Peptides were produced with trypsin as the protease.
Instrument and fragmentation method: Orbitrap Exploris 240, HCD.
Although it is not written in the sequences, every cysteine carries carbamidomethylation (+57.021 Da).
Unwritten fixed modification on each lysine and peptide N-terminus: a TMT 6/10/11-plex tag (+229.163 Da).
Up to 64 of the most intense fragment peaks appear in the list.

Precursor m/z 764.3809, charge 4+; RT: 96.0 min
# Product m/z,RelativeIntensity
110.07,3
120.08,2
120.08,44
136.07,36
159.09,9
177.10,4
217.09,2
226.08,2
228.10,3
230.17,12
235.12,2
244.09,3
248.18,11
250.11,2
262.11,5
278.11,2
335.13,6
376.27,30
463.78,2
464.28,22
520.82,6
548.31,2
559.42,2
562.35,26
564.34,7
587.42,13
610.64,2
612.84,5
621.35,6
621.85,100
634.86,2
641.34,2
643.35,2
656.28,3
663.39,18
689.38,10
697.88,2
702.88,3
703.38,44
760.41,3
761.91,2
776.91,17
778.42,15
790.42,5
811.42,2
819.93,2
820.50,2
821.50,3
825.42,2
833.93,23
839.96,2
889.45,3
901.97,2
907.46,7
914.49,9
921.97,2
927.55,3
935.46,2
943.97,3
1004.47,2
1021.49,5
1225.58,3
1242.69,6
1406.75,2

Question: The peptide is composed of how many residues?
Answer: Peptide length = 20 residues.

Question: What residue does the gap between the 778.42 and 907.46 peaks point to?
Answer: Taking the difference yields 129.04, in agreement with glutamate (E), residue mass 129.04.

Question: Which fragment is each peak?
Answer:
y1 +K: 376.27
y2 +W: 562.35
y3 +T: 663.39
y4 +D: 778.42
y5 +E: 907.46
y6 +N: 1021.49
y8 +GF: 1225.58
b1 +K: 587.42
b5: 927.55
b5^2+: 464.28
b6^2+ +L: 520.82
b7^2+ +S: 564.34
b8 +D: 1242.69
b8^2+: 621.85
b9^2+ +Y: 703.38
b10^2+ +F: 776.91
b11^2+ +N: 833.93
b13^2+ +YG: 943.97
y4-18: 760.41
y5-18: 889.45
y6-17: 1004.47
b8-18^2+: 612.84
b11-17^2+: 825.42
b13-17^2+: 935.46
a1: 559.42
internal NE-18: 226.08
internal NE: 244.09
internal NY-28: 250.11
internal FN: 262.11
internal NY: 278.11
internal NYG: 335.13
F immonium: 120.08
Y immonium: 136.07
W immonium: 159.09
intact tag: 230.17

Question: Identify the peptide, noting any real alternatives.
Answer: KPGADLSDYFNYGFNEDTWK (prob. 99%)

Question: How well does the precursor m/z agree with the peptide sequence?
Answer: The theoretical value, m/z 764.3918, yields a relative error of -14.2 ppm.